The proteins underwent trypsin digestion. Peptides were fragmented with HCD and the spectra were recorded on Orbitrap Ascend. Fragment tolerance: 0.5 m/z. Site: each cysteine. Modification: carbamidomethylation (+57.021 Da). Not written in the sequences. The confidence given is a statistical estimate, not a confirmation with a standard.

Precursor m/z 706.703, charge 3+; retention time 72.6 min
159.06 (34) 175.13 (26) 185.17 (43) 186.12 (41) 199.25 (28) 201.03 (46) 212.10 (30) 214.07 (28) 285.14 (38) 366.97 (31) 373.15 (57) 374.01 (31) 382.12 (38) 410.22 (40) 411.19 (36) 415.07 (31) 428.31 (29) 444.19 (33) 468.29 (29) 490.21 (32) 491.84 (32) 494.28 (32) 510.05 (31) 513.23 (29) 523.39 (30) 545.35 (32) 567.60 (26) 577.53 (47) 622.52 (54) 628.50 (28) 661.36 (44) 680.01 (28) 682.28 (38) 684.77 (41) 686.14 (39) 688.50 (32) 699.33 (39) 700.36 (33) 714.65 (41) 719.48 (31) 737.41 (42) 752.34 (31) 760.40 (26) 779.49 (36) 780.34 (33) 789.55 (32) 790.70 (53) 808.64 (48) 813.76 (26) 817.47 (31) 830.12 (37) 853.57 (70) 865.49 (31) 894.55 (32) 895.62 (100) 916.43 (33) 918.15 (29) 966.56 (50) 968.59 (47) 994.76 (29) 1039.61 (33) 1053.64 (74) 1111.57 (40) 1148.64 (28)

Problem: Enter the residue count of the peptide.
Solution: Number of residues: 21.

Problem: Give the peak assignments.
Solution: y4 410.22; y5 +L 523.39; y6 +V 622.52; y7 +D 737.41; y8 +A 808.64; y9 +S 895.62; y10 +A 966.56; y11 +S 1053.64; y14(2+) +SSM 680.01; b3 +NAV 285.14; b6 +TQF 661.36; b7 +V 760.40; b16-H2O(2+) 789.55

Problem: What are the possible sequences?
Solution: NAVTQFVSSMSASADVLALAK[+8.0142] (99%)

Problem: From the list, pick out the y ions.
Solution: y4, y5, y6, y7, y8, y9, y10, y11 and y14.

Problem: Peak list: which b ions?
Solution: b3, b6 and b7.